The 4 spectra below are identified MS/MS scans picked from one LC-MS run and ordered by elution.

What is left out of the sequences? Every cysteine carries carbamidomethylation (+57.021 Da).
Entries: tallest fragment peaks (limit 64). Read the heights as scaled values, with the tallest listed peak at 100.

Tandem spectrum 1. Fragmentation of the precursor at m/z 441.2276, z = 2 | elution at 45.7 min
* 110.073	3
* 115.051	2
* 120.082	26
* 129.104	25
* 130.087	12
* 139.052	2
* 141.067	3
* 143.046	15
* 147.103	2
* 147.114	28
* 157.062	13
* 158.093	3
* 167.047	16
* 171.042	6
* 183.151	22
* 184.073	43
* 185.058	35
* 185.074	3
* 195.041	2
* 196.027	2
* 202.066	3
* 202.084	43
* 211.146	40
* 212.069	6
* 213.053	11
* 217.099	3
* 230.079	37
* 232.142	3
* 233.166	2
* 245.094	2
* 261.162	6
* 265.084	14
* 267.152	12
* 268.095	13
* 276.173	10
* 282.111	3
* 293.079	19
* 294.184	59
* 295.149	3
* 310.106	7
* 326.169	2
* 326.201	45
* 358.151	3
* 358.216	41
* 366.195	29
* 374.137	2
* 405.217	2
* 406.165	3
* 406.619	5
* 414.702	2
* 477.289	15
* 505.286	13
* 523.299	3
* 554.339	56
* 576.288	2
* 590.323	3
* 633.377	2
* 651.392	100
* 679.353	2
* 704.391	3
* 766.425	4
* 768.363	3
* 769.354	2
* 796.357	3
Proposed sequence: N[Deamidated]DPLFFK, 0.98
Modified residues: deamidation on N1
Precursor error: +8.6 ppm
Share of listed intensity explained: 48%
Bonds covered: 5 of 6
Ion assignments:
* 110.073	3 (?)
* 115.051	2 (?)
* 120.082	26 (imm F)
* 129.104	25 (y1-H2O)
* 130.087	12 (y1-NH3)
* 139.052	2 (?)
* 141.067	3 (?)
* 143.046	15 (?)
* 147.103	2 (?)
* 147.114	28 (y1)
* 157.062	13 (?)
* 158.093	3 (?)
* 167.047	16 (?)
* 171.042	6 (?)
* 183.151	22 (?)
* 184.073	43 (?)
* 185.058	35 (?)
* 185.074	3 (?)
* 195.041	2 (?)
* 196.027	2 (?)
* 202.066	3 (?)
* 202.084	43 (?)
* 211.146	40 (?)
* 212.069	6 (?)
* 213.053	11 (b2-H2O)
* 217.099	3 (?)
* 230.079	37 (?)
* 232.142	3 (?)
* 233.166	2 (?)
* 245.094	2 (?)
* 261.162	6 (?)
* 265.084	14 (?)
* 267.152	12 (?)
* 268.095	13 (?)
* 276.173	10 (y2-H2O)
* 282.111	3 (?)
* 293.079	19 (?)
* 294.184	59 (y2)
* 295.149	3 (?)
* 310.106	7 (b3-H2O)
* 326.169	2 (?)
* 326.201	45 (y5²⁺)
* 358.151	3 (?)
* 358.216	41 (int(PLF))
* 366.195	29 (?)
* 374.137	2 (?)
* 405.217	2 (?)
* 406.165	3 (?)
* 406.619	5 (?)
* 414.702	2 (?)
* 477.289	15 (?)
* 505.286	13 (int(PLFF))
* 523.299	3 (?)
* 554.339	56 (y4)
* 576.288	2 (?)
* 590.323	3 (?)
* 633.377	2 (?)
* 651.392	100 (y5)
* 679.353	2 (?)
* 704.391	3 (?)
* 766.425	4 (y6)
* 768.363	3 (?)
* 769.354	2 (?)
* 796.357	3 (?)

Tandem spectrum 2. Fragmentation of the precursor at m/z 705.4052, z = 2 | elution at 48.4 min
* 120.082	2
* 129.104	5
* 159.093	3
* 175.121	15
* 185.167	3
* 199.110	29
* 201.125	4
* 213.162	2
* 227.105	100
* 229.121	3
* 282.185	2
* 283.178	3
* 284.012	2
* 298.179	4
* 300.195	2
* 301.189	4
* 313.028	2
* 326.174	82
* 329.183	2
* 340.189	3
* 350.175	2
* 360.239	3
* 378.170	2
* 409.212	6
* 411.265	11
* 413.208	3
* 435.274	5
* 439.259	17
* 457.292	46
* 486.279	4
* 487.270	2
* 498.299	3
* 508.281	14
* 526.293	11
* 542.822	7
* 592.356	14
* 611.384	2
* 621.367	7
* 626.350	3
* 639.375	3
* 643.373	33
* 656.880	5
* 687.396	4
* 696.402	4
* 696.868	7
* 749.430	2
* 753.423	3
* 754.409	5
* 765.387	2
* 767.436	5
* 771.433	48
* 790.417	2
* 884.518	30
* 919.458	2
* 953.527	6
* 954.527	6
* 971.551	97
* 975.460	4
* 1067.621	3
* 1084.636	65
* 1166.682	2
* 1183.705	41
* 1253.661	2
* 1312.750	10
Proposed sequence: PEVLSIQWPGKR, 0.99
Modified residues: none
Precursor error: +9.3 ppm
Share of listed intensity explained: 91%
Bonds covered: 10 of 11
Ion assignments:
* 120.082	2 (?)
* 129.104	5 (?)
* 159.093	3 (imm W)
* 175.121	15 (y1)
* 185.167	3 (int(VL-CO))
* 199.110	29 (a2)
* 201.125	4 (int(LS))
* 213.162	2 (int(VL))
* 227.105	100 (b2)
* 229.121	3 (int(EV))
* 282.185	2 (int(VLS-H2O))
* 283.178	3 (int(PGK))
* 284.012	2 (?)
* 298.179	4 (a3)
* 300.195	2 (int(VLS))
* 301.189	4 (?)
* 313.028	2 (?)
* 326.174	82 (b3)
* 329.183	2 (int(SIQ))
* 340.189	3 (?)
* 350.175	2 (?)
* 360.239	3 (y3)
* 378.170	2 (?)
* 409.212	6 (?)
* 411.265	11 (a4)
* 413.208	3 (?)
* 435.274	5 (?)
* 439.259	17 (b4)
* 457.292	46 (y4)
* 486.279	4 (y8²⁺)
* 487.270	2 (?)
* 498.299	3 (a5)
* 508.281	14 (b5-H2O)
* 526.293	11 (b5)
* 542.822	7 (y9²⁺)
* 592.356	14 (y10²⁺)
* 611.384	2 (a6)
* 621.367	7 (b6-H2O)
* 626.350	3 (y5-NH3)
* 639.375	3 (b6)
* 643.373	33 (y5)
* 656.880	5 (y11²⁺)
* 687.396	4 (?)
* 696.402	4 (p-H2O²⁺)
* 696.868	7 (?)
* 749.430	2 (b7-H2O)
* 753.423	3 (?)
* 754.409	5 (y6-NH3)
* 765.387	2 (?)
* 767.436	5 (b7)
* 771.433	48 (y6)
* 790.417	2 (?)
* 884.518	30 (y7)
* 919.458	2 (?)
* 953.527	6 (?)
* 954.527	6 (y8-NH3)
* 971.551	97 (y8)
* 975.460	4 (?)
* 1067.621	3 (?)
* 1084.636	65 (y9)
* 1166.682	2 (y10-NH3)
* 1183.705	41 (y10)
* 1253.661	2 (?)
* 1312.750	10 (y11)

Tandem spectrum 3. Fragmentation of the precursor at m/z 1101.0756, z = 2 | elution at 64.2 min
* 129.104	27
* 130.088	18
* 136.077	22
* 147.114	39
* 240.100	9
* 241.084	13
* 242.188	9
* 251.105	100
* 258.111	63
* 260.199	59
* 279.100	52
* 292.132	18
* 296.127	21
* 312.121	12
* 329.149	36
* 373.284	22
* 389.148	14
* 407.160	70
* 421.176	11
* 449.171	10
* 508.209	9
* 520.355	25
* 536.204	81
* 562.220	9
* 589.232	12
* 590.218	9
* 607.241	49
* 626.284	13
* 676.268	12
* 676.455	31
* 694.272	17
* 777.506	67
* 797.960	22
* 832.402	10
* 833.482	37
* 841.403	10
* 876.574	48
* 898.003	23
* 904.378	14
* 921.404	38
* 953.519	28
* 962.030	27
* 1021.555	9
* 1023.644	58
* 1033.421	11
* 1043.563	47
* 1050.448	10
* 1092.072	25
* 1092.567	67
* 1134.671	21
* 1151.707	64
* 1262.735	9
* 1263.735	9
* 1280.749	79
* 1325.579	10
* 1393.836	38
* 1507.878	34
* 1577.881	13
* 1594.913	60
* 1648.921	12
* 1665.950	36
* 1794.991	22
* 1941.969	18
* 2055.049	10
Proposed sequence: DYQEASNLEQFVTRFLLK, 0.99
Modified residues: none
Precursor error: +9.2 ppm
Share of listed intensity explained: 95%
Bonds covered: 17 of 17
Ion assignments:
* 129.104	27 (y1-H2O)
* 130.088	18 (y1-NH3)
* 136.077	22 (imm Y)
* 147.114	39 (y1)
* 240.100	9 (int(QE-H2O))
* 241.084	13 (?)
* 242.188	9 (y2-H2O)
* 251.105	100 (a2)
* 258.111	63 (int(QE))
* 260.199	59 (y2)
* 279.100	52 (b2)
* 292.132	18 (int(YQ))
* 296.127	21 (?)
* 312.121	12 (?)
* 329.149	36 (int(QEA))
* 373.284	22 (y3)
* 389.148	14 (b3-H2O)
* 407.160	70 (b3)
* 421.176	11 (int(YQE))
* 449.171	10 (?)
* 508.209	9 (a4)
* 520.355	25 (y4)
* 536.204	81 (b4)
* 562.220	9 (?)
* 589.232	12 (b5-H2O)
* 590.218	9 (b5-NH3)
* 607.241	49 (b5)
* 626.284	13 (?)
* 676.268	12 (b6-H2O)
* 676.455	31 (y5)
* 694.272	17 (b6)
* 777.506	67 (y6)
* 797.960	22 (y13²⁺)
* 832.402	10 (b14-H2O²⁺)
* 833.482	37 (y14²⁺)
* 841.403	10 (b14²⁺)
* 876.574	48 (y7)
* 898.003	23 (y15²⁺)
* 904.378	14 (b8-NH3)
* 921.404	38 (b8)
* 953.519	28 (y16-NH3²⁺)
* 962.030	27 (y16²⁺)
* 1021.555	9 (?)
* 1023.644	58 (y8)
* 1033.421	11 (b9-NH3)
* 1043.563	47 (y17²⁺)
* 1050.448	10 (b9)
* 1092.072	25 (p-H2O²⁺)
* 1092.567	67 (p-NH3²⁺)
* 1134.671	21 (y9-NH3)
* 1151.707	64 (y9)
* 1262.735	9 (y10-H2O)
* 1263.735	9 (y10-H2O 13C)
* 1280.749	79 (y10)
* 1325.579	10 (b11)
* 1393.836	38 (y11)
* 1507.878	34 (y12)
* 1577.881	13 (y13-NH3)
* 1594.913	60 (y13)
* 1648.921	12 (y14-NH3)
* 1665.950	36 (y14)
* 1794.991	22 (y15)
* 1941.969	18 (b16)
* 2055.049	10 (b17)

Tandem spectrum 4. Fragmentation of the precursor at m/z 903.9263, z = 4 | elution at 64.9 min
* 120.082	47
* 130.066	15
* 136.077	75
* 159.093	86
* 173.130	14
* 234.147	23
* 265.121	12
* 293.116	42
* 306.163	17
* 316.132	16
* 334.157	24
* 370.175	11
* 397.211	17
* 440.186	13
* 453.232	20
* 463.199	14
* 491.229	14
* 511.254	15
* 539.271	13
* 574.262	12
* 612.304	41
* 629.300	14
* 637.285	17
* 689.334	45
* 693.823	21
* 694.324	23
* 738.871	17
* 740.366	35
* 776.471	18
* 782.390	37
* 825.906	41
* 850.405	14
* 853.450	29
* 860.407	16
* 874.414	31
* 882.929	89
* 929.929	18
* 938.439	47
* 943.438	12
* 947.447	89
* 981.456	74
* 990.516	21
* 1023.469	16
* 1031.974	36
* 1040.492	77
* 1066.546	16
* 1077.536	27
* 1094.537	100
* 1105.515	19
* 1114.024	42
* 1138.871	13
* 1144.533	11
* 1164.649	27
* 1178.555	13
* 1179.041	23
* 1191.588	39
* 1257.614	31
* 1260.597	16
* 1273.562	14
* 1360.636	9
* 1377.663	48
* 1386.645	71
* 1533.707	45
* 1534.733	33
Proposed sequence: LSNESRYMIYEFWENSSVWNSHLQTNYSK, 0.99
Modified residues: none
Precursor error: +9.5 ppm
Share of listed intensity explained: 86%
Bonds covered: 21 of 28
Ion assignments:
* 120.082	47 (imm F)
* 130.066	15 (?)
* 136.077	75 (imm Y)
* 159.093	86 (imm W)
* 173.130	14 (a2)
* 234.147	23 (y2)
* 265.121	12 (int(YE-CO))
* 293.116	42 (int(YE))
* 306.163	17 (int(FW-CO))
* 316.132	16 (int(WE))
* 334.157	24 (int(FW))
* 370.175	11 (?)
* 397.211	17 (y3)
* 440.186	13 (int(YEF))
* 453.232	20 (?)
* 463.199	14 (int(EFW))
* 491.229	14 (b8²⁺)
* 511.254	15 (y4)
* 539.271	13 (y9²⁺)
* 574.262	12 (?)
* 612.304	41 (y5)
* 629.300	14 (b10²⁺)
* 637.285	17 (?)
* 689.334	45 (y11²⁺)
* 693.823	21 (b11²⁺)
* 694.324	23 (b11²⁺ 13C)
* 738.871	17 (y12²⁺)
* 740.366	35 (y6)
* 776.471	18 (?)
* 782.390	37 (y13²⁺)
* 825.906	41 (y14²⁺)
* 850.405	14 (b7)
* 853.450	29 (y7)
* 860.407	16 (b13²⁺)
* 874.414	31 (y15-NH3²⁺)
* 882.929	89 (y15²⁺)
* 929.929	18 (?)
* 938.439	47 (y16-H2O²⁺)
* 943.438	12 (?)
* 947.447	89 (y16²⁺)
* 981.456	74 (b8)
* 990.516	21 (y8)
* 1023.469	16 (?)
* 1031.974	36 (y17-NH3²⁺)
* 1040.492	77 (y17²⁺)
* 1066.546	16 (a9)
* 1077.536	27 (y9)
* 1094.537	100 (b9)
* 1105.515	19 (y18-NH3²⁺)
* 1114.024	42 (y18²⁺)
* 1138.871	13 (?)
* 1144.533	11 (?)
* 1164.649	27 (?)
* 1178.555	13 (y19²⁺)
* 1179.041	23 (?)
* 1191.588	39 (y10)
* 1257.614	31 (b10)
* 1260.597	16 (?)
* 1273.562	14 (?)
* 1360.636	9 (y11-NH3)
* 1377.663	48 (y11)
* 1386.645	71 (b11)
* 1533.707	45 (b12)
* 1534.733	33 (?)

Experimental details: The sample was taken from Homo sapiens. Enzymatic digestion was performed using trypsin. The method of fragmentation was HCD.